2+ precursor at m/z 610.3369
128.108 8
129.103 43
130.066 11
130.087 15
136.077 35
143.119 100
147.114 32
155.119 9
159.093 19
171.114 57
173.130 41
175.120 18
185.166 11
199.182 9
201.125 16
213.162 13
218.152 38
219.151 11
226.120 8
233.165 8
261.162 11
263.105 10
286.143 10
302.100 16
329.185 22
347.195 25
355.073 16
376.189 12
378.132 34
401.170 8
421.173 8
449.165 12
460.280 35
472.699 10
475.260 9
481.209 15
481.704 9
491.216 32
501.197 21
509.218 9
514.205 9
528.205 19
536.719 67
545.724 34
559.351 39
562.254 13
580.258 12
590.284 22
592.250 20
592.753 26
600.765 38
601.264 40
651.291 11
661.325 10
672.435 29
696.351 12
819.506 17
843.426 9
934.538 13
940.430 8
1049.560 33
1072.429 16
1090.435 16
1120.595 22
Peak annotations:
- 129.10: y1-18
- 130.09: y1-17
- 143.12: a2
- 147.11: y1
- 171.11: b2
- 201.13: y2-17
- 218.15: y2
- 286.14: b3
- 302.10: ADD internal
- 329.19: y3-18
- 347.20: y3
- 376.19: DFI internal
- 378.13: DDF internal
- 401.17: b4
- 460.28: y4
- 475.26: DFIV internal
- 491.22: DDFI internal
- 559.35: y5
- 661.33: b6
- 672.44: y6
- 819.51: y7
- 934.54: y8
- 1049.56: y9
- 1120.60: y10
Best hit: VADDFIVIEAK
Assignment confidence: 0.99
Chemical formula: C56H90N12O18
Calculated monoisotopic mass: 1218.6496 Da
Precursor error: +7.9 ppm
Cleavages seen: 10 of 10
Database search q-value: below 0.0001
Protein's organism: Bombyx mori
Measured neutral mass: 1218.659 Da
Order not fixed by the main ion series: none

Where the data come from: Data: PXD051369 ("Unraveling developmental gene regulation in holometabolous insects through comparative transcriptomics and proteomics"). This one is from Bombyx mori. The sample: material: whole animal; time: egg, freshly laid (white); stage: egg. Protease for the digest: trypsin. Tandem mass spectra were obtained on Orbitrap Exploris 480 by means of HCD fragmentation.